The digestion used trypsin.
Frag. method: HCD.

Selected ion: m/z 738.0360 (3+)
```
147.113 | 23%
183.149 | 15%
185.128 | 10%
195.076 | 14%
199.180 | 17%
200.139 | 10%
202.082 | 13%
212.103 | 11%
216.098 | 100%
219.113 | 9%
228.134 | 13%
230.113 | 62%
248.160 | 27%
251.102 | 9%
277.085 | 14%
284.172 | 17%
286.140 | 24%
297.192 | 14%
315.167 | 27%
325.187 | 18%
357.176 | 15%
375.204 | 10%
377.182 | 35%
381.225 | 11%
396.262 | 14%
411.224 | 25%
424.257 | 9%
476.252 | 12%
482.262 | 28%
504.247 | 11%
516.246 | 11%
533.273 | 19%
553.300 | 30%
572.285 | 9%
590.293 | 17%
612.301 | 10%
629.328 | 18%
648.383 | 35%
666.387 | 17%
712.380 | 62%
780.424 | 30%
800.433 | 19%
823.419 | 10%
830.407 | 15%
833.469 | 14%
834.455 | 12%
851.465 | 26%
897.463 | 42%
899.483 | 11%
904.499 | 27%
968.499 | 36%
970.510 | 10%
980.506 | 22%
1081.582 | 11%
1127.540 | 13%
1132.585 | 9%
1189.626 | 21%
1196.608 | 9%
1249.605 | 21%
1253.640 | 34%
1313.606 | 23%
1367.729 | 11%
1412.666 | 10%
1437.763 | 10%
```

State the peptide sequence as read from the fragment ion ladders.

The precursor at m/z 738.0360, charge 3+, has a neutral mass of 2211.086 Da.

Here is the y series, read from the C-terminus and starting from water plus a proton (19.018):
y1 147.113: +128.095 = K
y2 248.160: +101.047 = T
y3 411.224: +163.064 = Y
y4 482.262: +71.038 = A
y5 553.300: +71.038 = A
y6 666.387: +113.087 = L/I
y7 780.424: +114.037 = N
y8 851.465: +71.041 = A
y9 980.506: +129.041 = E
y10 1127.540: +147.034 = M(+15.99)
y ion 1313.606: +186.066 = a gap that may be W, or A + D, or E + G (this step gives no order)
y ion 1412.666: +99.060 = V
Last y ion to whole peptide (MH+): 799.43 = residues left unassigned

b series, read from the N-terminus, starting from a proton (1.007):
b2 230.113: +229.106 = a gap that may be Q + T (this step gives no order)
b3 377.182: +147.069 = F
b4 476.252: +99.070 = V
b5 533.273: +57.021 = G
b6 590.293: +57.020 = G
b8 800.433: +210.140 = a gap that may be L/I + P (this step gives no order)

From these steps alone: {229.106}FVGG{210.140}V{186.066}M[Oxidation]EANLAAYTK. Each L may be isoleucine.

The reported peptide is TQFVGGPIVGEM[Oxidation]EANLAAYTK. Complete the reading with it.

229.106 Da is TQ, whose residues add up to 229.106.
210.140 Da is PI, whose residues add up to 210.137.
186.066 Da is GE, whose residues add up to 186.064.
Calculated mass 2211.088 Da; observed 2211.086 Da.

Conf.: 99%
Annotated peaks:
- y1, 147.113
- int. LA, 185.128
- int. NL-CO, 200.139
- b2-H2O, 212.103
- int. NL, 228.134
- b2, 230.113
- y2, 248.160
- int. EM[Oxidation], 277.085
- int. VGE, 286.140
- int. GGPI, 325.187
- int. QFV, 375.204
- b3, 377.182
- y3, 411.224
- b4, 476.252
- y4, 482.262
- b5-NH3, 516.246
- b5, 533.273
- y5, 553.300
- b6-H2O, 572.285
- b6, 590.293
- y6, 666.387
- y7, 780.424
- b8, 800.433
- y8, 851.465
- y9, 980.506
- y10, 1127.540
- y12-CH4SO, 1249.605
- y12, 1313.606
- y13, 1412.666